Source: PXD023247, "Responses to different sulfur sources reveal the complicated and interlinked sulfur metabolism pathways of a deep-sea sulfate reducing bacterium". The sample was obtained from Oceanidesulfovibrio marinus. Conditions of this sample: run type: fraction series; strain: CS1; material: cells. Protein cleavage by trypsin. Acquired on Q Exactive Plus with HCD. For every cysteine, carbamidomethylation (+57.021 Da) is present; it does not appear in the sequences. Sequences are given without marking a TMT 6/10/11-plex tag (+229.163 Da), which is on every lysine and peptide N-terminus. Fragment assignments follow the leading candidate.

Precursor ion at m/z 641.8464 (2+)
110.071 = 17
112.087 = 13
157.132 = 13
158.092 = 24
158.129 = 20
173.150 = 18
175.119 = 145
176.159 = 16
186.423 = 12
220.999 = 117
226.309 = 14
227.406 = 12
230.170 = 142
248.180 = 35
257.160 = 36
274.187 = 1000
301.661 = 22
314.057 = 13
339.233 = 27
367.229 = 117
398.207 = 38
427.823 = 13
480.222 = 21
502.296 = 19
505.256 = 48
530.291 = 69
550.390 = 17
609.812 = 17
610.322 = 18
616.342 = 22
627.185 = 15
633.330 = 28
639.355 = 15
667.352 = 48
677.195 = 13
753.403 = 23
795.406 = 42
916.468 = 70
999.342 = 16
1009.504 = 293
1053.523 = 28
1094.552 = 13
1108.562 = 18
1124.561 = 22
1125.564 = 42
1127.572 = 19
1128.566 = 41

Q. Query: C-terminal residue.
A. Arginine (R)

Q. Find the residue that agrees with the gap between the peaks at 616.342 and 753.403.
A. A difference of 137.061 is observed; it matches histidine (H), residue mass 137.059.

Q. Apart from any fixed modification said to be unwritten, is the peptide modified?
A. Negative.

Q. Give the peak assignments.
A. 175.119: y1 +R | 274.187: y2 +V | 616.342: y5 +QVD | 753.403: y6 +H | 916.468: y7 +Y | 367.229: b1 +H | 530.291: b2 +Y | 667.352: b3 +H | 795.406: b4 +Q | 398.207: b4++ | 1009.504: b6 +VD | 505.256: b6++ | 1108.562: b7 +V | 158.092: y1-NH3 | 257.160: y2-NH3 | 339.233: a1 | 502.296: a2 | 639.355: a3 | 633.330: p-NH3++ | 480.222: int(HQVD) | 110.071: Imm-H | 112.087: Imm-R-NH3 | 230.170: cleaved tag

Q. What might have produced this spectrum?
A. HYHQVDVR [0.99]

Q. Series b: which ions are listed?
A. b1, b2, b3, b4, b6 and b7.

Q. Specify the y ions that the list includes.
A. y1, y2, y5, y6 and y7.